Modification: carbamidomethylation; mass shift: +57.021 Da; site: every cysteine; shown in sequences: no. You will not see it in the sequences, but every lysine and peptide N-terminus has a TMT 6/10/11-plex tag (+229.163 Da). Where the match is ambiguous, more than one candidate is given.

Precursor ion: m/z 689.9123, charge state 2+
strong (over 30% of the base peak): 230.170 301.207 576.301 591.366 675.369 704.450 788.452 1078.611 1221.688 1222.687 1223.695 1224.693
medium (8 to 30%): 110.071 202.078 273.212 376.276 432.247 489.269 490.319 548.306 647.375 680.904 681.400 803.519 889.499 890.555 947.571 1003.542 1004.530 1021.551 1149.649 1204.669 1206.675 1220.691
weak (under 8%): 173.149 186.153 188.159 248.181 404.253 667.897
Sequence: AMGSVLTNK
Match confidence: 0.99
Alternative assignments: none
Modifications: only the fixed ones | Formula: C54[13C]8H109N13[15N]2O17S | Theoretical neutral mass: 1377.8056 Da | Precursor error: +3.2 ppm | Bond coverage: 8 of 8 | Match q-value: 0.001 | Neutral mass: 1377.810 Da | Residues whose order the peaks leave open: none
Assignments:
tag ion 230.170
a1+ 273.212
b1+ 301.207
y1+ 376.276
a2+ 404.253
b2+ 432.247
b3+ 489.269
y2+ 490.319
a4+ 548.306
b4+ 576.301
y3+ 591.366
a5+ 647.375
b5+ 675.369
p-H2O++ 680.904
p-NH3++ 681.400
y4+ 704.450
b6+ 788.452
y5+ 803.519
b7+ 889.499
y6+ 890.555
y7+ 947.571
b8+ 1003.542
y8+ 1078.611

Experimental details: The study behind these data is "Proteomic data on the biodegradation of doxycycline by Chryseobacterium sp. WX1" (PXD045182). The sample comes from Chryseobacterium sp. P567. Sample details: strain: WX1; material: cells; time: 24 h; medium: doxycycline degradation medium. Peptides were generated by digestion with trypsin. Instrument: Orbitrap Exploris 480 (fragmentation by HCD).